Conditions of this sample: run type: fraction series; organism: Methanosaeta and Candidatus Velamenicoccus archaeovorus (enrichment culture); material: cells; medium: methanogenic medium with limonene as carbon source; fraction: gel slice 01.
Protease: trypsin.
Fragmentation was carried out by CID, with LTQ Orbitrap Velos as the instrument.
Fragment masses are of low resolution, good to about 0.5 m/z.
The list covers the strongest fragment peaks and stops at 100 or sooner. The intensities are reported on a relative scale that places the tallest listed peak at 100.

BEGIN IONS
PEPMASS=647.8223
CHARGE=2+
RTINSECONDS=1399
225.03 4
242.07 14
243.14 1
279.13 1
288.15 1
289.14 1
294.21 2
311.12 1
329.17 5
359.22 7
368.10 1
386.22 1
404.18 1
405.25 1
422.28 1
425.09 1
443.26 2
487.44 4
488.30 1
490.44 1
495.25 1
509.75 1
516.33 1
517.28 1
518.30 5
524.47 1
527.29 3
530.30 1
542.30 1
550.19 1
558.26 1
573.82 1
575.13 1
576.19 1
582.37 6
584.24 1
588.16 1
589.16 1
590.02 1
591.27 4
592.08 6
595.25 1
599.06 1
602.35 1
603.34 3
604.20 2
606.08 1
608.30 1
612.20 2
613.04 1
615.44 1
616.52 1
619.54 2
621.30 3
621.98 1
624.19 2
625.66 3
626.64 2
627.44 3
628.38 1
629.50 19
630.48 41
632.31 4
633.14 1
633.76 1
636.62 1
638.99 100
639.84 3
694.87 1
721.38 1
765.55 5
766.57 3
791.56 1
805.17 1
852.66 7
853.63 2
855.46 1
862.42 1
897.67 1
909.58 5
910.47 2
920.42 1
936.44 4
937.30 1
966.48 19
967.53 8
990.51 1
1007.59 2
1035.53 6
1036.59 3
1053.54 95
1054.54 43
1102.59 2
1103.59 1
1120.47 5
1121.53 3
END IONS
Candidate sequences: {"LQSGGSDYQAIR": 0.99}
Mods: none
Chemical formula: C54H87N17O20
Theoretical neutral mass: 1293.6313 Da
Mass error: -1.0 ppm
Explained intensity: 66%
Backbone bonds with an ion: 8 of 11
Fragment matches:
225.03: b2-NH3
242.07: b2
329.17: b3
359.22: y3
487.44: y4
488.30: y4 M+1
527.29: y10++
591.27: y11++
627.44: b7-H2O
632.31: y5-H2O
633.14: y5-H2O M+1
638.99: prec-H2O++
765.55: y6
909.58: y8
910.47: y8 M+1
936.44: b9
937.30: b9 M+1
966.48: y9
967.53: y9 M+1
1035.53: y10-H2O
1053.54: y10
1054.54: y10 M+1
1102.59: b11-H2O
1120.47: b11
1121.53: b11 M+1